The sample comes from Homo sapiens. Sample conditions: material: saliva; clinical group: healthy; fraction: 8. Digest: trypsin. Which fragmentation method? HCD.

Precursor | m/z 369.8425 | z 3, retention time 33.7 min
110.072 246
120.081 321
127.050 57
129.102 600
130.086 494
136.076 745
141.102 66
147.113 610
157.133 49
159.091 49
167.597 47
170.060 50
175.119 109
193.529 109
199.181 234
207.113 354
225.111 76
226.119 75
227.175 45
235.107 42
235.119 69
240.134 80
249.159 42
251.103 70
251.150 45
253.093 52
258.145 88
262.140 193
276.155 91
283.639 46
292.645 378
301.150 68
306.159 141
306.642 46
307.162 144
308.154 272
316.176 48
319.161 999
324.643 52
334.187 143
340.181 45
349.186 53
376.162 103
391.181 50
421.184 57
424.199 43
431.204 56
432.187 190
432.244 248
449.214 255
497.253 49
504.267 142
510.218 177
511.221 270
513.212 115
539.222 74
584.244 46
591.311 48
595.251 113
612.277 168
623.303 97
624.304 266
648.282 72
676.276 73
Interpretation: M[Oxidation]LHDYIGDK (99%)
Molecular formula: C48H74N12O16S
Calculated mass: 1106.5066 Da
Error: -0.9 ppm
Intensity explained: 49%
Cleavages seen: 6 of 8
Neutral mass: 1106.506 Da
Fragment ions: immonium H (110.072); y1-H2O (129.102); y1-NH3 (130.086); immonium Y (136.076); y1 (147.113); y2 (262.140); y3-H2O (301.150); y3 (319.161); b3-CH4SO (334.187); y7²⁺ (424.199); y4 (432.244); b4-CH4SO (449.214); b4 (513.212); b5-CH4SO (612.277); a5 (648.282); b5 (676.276)